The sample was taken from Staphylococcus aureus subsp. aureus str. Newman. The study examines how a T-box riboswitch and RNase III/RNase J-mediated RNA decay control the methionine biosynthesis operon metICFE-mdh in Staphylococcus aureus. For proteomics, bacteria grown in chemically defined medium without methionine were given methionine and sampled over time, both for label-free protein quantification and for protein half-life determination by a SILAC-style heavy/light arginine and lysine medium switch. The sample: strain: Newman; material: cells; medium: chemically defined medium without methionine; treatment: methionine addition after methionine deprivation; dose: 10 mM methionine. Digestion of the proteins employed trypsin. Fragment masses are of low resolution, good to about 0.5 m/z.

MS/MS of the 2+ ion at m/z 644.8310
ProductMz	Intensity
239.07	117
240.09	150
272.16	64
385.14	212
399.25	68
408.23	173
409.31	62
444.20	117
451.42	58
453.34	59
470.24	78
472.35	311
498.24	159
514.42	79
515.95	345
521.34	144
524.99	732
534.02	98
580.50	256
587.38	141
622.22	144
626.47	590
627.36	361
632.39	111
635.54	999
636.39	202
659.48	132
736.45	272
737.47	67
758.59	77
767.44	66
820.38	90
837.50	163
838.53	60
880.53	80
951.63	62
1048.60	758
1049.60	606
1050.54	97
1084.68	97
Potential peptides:
#1 (-17.03)-QKPDTSQLGFGK, probability 0.90
Mods: cyclisation to pyroglutamate on the N-terminus | Elemental formula: C57H89N15O19 | Mass error: +1.2 ppm | Backbone bonds with an ion: 5 of 11 | Measured neutral mass: 1287.647 Da | Order not fixed by the main ion series: Q1-K2, P3-D4, S6-Q7, G9-K12
Fragment annotation:
408.23,y4
521.34,y5
736.45,y7
837.50,y8
1049.60,y10
240.09,b2
632.39,y6-17
820.38,y8-17
580.50,y11-18^2+
635.54,prec-18^2+
409.31,y4 13C
737.47,y7 13C
838.53,y8 13C
1050.54,y10 13C